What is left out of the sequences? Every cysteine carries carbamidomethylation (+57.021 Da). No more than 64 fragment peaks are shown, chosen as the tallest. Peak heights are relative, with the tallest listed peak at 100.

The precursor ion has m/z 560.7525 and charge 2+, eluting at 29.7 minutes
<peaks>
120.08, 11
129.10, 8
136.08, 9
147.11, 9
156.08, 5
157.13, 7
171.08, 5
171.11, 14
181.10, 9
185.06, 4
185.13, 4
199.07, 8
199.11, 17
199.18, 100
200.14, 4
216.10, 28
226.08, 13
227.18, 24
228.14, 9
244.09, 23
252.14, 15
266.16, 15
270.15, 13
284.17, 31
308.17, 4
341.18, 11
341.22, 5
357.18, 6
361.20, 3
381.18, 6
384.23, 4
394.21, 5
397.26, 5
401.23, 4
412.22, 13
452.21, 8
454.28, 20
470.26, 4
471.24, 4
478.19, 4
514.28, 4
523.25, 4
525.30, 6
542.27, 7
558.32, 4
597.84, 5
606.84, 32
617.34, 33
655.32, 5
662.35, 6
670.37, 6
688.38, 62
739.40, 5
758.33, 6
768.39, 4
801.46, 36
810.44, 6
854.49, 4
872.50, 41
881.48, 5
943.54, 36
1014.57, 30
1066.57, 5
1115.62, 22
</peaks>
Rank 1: NTFFFDDSK
Confidence in the match: good, 90%
Molecular formula: C52H69N11O17 | Precursor error: +2.8 ppm | Share of listed intensity explained: 8% | Backbone bonds with an ion: 3 of 8 | Stretches of unproven order: N1-T2, F4-S8
Interpreted peaks:
y1: 147.11
y6: 758.33
b2: 216.10
y1-H2O: 129.10
b2-NH3: 199.07
imm F: 120.08
Probable co-eluting peptide: IINEPTAAAIAYGLHK [z=3] - b2 227.18, y2 284.17, y3 397.26, y4 454.28, b4 470.26, y5 617.34, y6 688.38, b7 739.40, y7 801.46, b8 810.44, y8 872.50, b9 881.48, y9 943.54, y10 1014.57, y11 1115.62

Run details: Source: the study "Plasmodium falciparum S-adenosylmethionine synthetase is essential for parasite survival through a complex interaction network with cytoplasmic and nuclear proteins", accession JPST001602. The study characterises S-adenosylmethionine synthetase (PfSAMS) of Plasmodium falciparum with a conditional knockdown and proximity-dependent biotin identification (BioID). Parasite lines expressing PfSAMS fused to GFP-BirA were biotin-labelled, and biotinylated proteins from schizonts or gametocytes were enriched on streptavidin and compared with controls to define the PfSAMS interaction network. The sample: organism: Plasmodium falciparum; strain: NF54; extract: streptavidin pull-down of biotinylated proteins; method: nanoLC-MS/MS Orbitrap Exploris 480 DDA positive mode. The proteins were cleaved with trypsin. Fragmentation method: HCD.